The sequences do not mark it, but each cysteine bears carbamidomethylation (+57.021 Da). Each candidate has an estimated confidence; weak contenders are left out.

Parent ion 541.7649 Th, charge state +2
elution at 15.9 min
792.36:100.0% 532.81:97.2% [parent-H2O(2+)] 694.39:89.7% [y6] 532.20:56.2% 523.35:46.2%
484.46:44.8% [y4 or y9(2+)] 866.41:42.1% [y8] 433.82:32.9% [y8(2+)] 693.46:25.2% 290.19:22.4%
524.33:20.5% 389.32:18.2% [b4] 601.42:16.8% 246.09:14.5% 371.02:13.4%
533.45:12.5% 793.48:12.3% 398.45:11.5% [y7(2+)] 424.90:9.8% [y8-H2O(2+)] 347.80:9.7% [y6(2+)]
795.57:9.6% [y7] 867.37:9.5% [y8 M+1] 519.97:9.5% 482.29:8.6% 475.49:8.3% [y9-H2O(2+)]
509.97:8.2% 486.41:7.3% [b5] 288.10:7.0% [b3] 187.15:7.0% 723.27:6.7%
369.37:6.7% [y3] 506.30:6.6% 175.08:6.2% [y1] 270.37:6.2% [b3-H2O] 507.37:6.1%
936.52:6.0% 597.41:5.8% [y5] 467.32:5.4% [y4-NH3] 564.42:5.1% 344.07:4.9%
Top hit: DTATPIDGHR
Certainty: 99%
Modifications: none; Share of listed intensity explained: 51%; Bonds covered: 6 of 9; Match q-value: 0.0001; Observed mass: 1081.515 Da; Stretches of unproven order: D1-T2, I6-D7, G8-H9

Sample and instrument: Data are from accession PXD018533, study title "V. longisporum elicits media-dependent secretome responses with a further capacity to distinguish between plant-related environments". Organism of origin: Verticillium longisporum. Supernatant proteins precipitated with TCA/acetone, separated by 12% SDS-PAGE, lanes cut into ten slices, in-gel trypsin digestion; C18 PepMap nano-LC with LTQ Velos Pro MS/MS; Proteome Discoverer Sequest/Mascot search, spectral counting. Recorded for this sample: strain: Vl43; material: culture supernatant (exoproteome); medium: simulated xylem medium; time: 4 days in test medium after 4 days pre-culture. The proteins underwent trypsin digestion. Spectra from LTQ Orbitrap Velos, fragmentation method CID. Fragment tolerance: 0.5 m/z.